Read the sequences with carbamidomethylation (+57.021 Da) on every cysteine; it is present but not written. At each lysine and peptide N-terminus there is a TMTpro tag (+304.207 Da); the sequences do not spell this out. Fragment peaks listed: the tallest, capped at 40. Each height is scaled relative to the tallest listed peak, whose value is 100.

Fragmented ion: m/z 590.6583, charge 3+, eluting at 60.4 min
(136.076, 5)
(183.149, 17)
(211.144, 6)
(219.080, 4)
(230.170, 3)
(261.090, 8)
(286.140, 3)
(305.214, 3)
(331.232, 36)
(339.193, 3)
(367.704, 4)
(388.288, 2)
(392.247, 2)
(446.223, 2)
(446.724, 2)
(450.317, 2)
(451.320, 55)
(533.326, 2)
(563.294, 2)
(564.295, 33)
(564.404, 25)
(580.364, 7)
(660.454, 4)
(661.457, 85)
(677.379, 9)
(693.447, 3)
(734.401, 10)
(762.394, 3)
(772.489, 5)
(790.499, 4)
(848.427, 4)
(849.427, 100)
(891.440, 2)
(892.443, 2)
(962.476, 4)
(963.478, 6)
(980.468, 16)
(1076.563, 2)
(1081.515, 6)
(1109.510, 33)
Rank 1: SGDLGDMEPLK (firm)
Calculated mass: 1768.9526 Da; Bonds covered: 9 of 10; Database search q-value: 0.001; Protein's organism: Mus musculus; Order not fixed by the main ion series: G2-D3
What each peak is: PL-28 internal 183.15, PL internal 211.14, ME internal 261.09, GDL internal 286.14, tag ion 305.21, y3(2+) 331.23, b1 392.25, y1 451.32, b3 564.30, y2 564.40, y3 661.46, b4 677.38, b5 734.40, y4-18 772.49, y4 790.50, b6 849.43, b7 980.47, y7-17 1076.56, a8 1081.52, b8 1109.51

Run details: Sampled organism(s): Mus musculus. Streptavidin bead enrichment of biotinylated proteins, on-bead trypsin digestion, TMTpro labelling, pooling, high-pH reversed-phase fractionation (6 or 12 fractions); nanoLC on Accucore C18 with FAIMS on Orbitrap Exploris 480 or Ascend, HCD MS2. The sample: extract: streptavidin-enriched biotinylated proteins; fraction: fraction 4. The sample was digested using trypsin. Dissociation method: HCD.